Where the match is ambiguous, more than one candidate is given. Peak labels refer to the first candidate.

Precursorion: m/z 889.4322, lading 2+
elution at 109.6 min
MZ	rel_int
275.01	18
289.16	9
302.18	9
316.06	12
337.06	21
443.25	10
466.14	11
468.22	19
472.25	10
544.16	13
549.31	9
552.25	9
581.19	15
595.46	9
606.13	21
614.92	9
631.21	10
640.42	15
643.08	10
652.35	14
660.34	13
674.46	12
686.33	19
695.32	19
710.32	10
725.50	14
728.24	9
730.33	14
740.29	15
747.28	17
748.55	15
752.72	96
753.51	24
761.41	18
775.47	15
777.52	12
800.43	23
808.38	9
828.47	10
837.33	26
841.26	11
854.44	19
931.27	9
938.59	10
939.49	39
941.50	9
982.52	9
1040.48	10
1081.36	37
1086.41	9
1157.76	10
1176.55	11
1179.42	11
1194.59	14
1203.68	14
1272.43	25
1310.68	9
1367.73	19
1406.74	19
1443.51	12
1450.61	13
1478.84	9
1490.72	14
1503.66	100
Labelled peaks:
674.46,y6
837.33,y7 +Y
938.59,y8 +T
1081.36,y9 +E(me)
1194.59,y10 +L
1406.74,y12 +PD
1503.66,y13 +P
752.72,y13^2
941.50,b8
472.25,y4-17
1176.55,y10-18
1086.41,b9-18
1272.43,b11-17
275.01,b2 or y2
Top candidate: NC(cam)PPDLE(me)TYNATLQK
How sure: probable, 90%
Mods: carbamidomethylation on C2 and methylation on E7
Calculated monoisotopic mass: 1776.8352 Da
Cleavages seen: 7 of 14
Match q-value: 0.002
Residues whose order the peaks leave open: N1-C2, P4-D5, N10-K15

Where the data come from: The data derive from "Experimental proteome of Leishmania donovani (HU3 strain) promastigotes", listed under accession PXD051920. The sample was obtained from Leishmania donovani. The sample: strain: HU3; material: promastigote cells; time: mid-logarithmic growth phase; medium: RPMI with 10% fetal bovine serum and hemin. Protein cleavage by trypsin. Data were collected on LTQ Orbitrap Velos. Expect fragment mass errors of up to 0.5 m/z.